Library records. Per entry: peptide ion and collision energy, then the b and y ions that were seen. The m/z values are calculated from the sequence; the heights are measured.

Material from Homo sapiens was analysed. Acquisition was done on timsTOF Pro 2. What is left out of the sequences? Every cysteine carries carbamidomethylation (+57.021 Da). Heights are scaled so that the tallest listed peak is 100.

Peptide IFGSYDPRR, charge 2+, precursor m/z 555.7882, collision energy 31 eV
261.160   25 <b2>
318.181   12 <b3>
405.213   51 <b4>
428.273   100 <y3>
543.300   17 <y4>
683.304   8 <b6>
706.363   53 <y5>
780.356   10 <b7>
793.395   17 <y6>
850.417   29 <y7>
936.457   3 <b8>
997.485   15 <y8>

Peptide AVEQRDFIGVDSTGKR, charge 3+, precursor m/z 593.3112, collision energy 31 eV
360.235   44 <y3>
381.709   58 <y7 2+>
410.220   48 <y8 2+>
428.214   25 <b4>
461.283   39 <y4>
466.762   44 <y9 2+>
548.315   95 <y5>
663.342   58 <y6>
699.342   33 <b6>
739.889   45 <y13 2+>
762.410   28 <y7>
804.410   100 <y14 2+>
819.432   35 <y8>
846.410   62 <b7>
853.945   20 <y15 2+>
932.516   19 <y9>
959.495   39 <b8>
1016.516   54 <b9>

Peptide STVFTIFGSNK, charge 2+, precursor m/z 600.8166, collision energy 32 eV
288.155   18 <b3>
348.188   18 <y3>
405.209   16 <y4>
435.224   15 <b4>
536.271   19 <b5>
552.278   30 <y5>
665.362   29 <y6>
766.409   96 <y7>
913.478   100 <y8>
1012.546   21 <y9>

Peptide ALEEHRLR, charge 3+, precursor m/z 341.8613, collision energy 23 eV
288.203   29 <y2>
291.185   42 <y4 2+>
355.706   100 <y5 2+>
420.228   50 <y6 2+>
444.304   5 <y3>
476.770   88 <y7 2+>
581.363   42 <y4>
710.406   29 <y5>
839.448   32 <y6>

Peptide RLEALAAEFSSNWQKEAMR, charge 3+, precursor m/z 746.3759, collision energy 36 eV
306.159   50 <y2>
377.197   22 <y3>
399.235   19 <b3>
470.272   43 <b4>
474.740   68 <y7 2+>
506.239   57 <y4>
544.790   58 <b10 2+>
575.277   97 <y9 2+>
583.356   58 <b5>
588.306   57 <b11 2+>
618.793   67 <y10 2+>
634.334   77 <y5>
654.393   83 <b6>
692.327   70 <y11 2+>
725.430   70 <b7>
738.367   32 <b13 2+>
756.849   100 <y12 2+>
762.393   85 <y6>
854.473   46 <b8>
919.946   58 <y16 2+>
948.472   53 <y7>
1001.541   63 <b9>
1041.010   76 <y18 2+>
1062.515   55 <y8>
1088.573   56 <b10>
1149.547   59 <y9>
1175.605   79 <b11>
1289.648   63 <b12>
1383.647   18 <y11>

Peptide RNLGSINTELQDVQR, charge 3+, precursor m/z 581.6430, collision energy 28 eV
264.648   59 <b5 2+>
271.151   20 <b2>
303.178   49 <y2>
378.212   39 <b7 2+>
379.711   85 <y6 2+>
384.235   32 <b3>
402.246   42 <y3>
428.735   39 <b8 2+>
441.257   45 <b4>
493.257   48 <b9 2+>
494.757   58 <y8 2+>
517.273   56 <y4>
528.289   84 <b5>
549.799   37 <b10 2+>
641.373   30 <b6>
645.331   81 <y5>
755.416   42 <b7>
758.416   100 <y6>
856.464   9 <b8>
887.458   22 <y7>
985.506   28 <b9>
988.506   38 <y8>
1098.590   12 <b10>
1102.549   24 <y9>

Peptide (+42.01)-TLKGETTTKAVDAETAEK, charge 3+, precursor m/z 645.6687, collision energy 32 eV
276.155   53 <y2>
347.193   41 <y3>
448.240   48 <y4>
501.777   50 <b9 2+>
531.277   57 <y10 2+>
537.295   50 <b10 2+>
571.309   40 <b5>
577.283   38 <y5>
581.801   61 <y11 2+>
586.830   23 <b11 2+>
632.325   52 <y12 2+>
644.343   38 <b12 2+>
648.320   12 <y6>
672.356   27 <b6>
679.862   18 <b13 2+>
682.849   56 <y13 2+>
744.383   63 <b14 2+>
763.347   57 <y7>
773.404   41 <b7>
794.907   52 <b15 2+>
830.425   49 <b16 2+>
862.415   100 <y8>
874.452   51 <b8>
894.947   62 <b17 2+>
933.452   36 <y9>
1002.547   34 <b9>
1061.547   24 <y10>

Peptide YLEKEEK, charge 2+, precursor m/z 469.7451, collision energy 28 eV
277.155   36 <b2>
405.198   19 <y3>
406.197   17 <b3>
533.293   56 <y4>
534.292   15 <b4>
662.336   100 <y5>
663.335   29 <b5>
775.420   32 <y6>
792.377   26 <b6>

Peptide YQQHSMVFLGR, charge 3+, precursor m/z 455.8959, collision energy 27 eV
279.127   30 <b4 2+>
292.129   16 <b2>
322.643   14 <b5 2+>
345.224   19 <y3>
420.188   27 <b3>
473.750   29 <y8 2+>
492.293   100 <y4>
557.247   16 <b4>
591.361   96 <y5>
644.279   33 <b5>
722.402   48 <y6>
775.319   28 <b6>
809.434   12 <y7>
874.388   14 <b7>
946.493   27 <y8>
1021.456   3 <b8>